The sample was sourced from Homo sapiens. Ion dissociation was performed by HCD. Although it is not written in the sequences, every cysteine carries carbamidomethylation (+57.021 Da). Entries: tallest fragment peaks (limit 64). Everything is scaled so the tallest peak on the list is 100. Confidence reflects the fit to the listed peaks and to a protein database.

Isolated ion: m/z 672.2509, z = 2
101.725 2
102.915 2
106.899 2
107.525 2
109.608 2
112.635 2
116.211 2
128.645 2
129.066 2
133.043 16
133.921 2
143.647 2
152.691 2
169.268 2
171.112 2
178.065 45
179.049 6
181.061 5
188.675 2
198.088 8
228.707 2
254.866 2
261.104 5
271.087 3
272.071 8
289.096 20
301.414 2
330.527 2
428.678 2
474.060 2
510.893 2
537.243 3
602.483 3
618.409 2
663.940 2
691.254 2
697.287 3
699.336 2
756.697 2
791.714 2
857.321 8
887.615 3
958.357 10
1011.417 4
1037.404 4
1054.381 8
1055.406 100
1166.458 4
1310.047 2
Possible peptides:
#1 CQPTCCRTTC [99%]
Precursor mass error: -1.0 ppm
Cleavages seen: 6 of 9
Residues the ladder does not order: C1-Q2, R7-T9
Peaks accounted for: a1 at 133.04; y1 at 179.05; a2 at 261.10; b2-H2O at 271.09; b2-NH3 at 272.07; b2 at 289.10; y4 at 537.24; y5 at 697.29; y6 at 857.32; y7 at 958.36; y8-H2O at 1037.40; y8 at 1055.41; y9-NH3 at 1166.46